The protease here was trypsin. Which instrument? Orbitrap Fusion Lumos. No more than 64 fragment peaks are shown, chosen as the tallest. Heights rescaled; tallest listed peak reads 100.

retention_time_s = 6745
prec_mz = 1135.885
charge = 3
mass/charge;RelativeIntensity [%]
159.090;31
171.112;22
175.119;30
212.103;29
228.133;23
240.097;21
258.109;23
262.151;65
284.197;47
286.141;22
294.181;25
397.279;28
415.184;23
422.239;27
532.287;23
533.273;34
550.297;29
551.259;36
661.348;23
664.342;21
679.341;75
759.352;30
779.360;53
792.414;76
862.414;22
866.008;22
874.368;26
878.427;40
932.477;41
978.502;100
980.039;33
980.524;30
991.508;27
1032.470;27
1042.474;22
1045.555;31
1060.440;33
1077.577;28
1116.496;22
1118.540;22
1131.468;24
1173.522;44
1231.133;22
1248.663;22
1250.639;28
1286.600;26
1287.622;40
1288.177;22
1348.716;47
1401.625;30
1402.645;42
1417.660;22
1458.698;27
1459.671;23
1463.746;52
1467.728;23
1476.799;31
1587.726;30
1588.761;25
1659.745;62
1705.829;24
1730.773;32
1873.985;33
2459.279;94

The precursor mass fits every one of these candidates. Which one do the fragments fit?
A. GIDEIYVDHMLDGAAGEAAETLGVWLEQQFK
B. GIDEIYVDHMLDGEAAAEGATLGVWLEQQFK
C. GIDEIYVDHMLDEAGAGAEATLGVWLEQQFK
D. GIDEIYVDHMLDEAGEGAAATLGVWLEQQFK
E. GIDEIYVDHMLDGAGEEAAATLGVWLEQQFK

B: GIDEIYVDHMLDGEAAAEGATLGVWLEQQFK.

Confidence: 0.99
Peak annotations: 294.181 -> y2 | 422.239 -> y3 | 550.297 -> y4 | 679.341 -> y5 | 792.414 -> y6 | 978.502 -> y7 | 1077.577 -> y8 | 1348.716 -> y11 | 1476.799 -> y13 | 171.112 -> b2 | 286.141 -> b3 | 415.184 -> b4 | 1042.474 -> b9 | 1173.522 -> b10 | 1286.600 -> b11 | 1401.625 -> b12 | 1587.726 -> b14 | 532.287 -> y4-H2O | 533.273 -> y4-NH3 | 240.097 -> int. GEA-H2O | 258.109 -> int. GEA | 159.090 -> imm(W)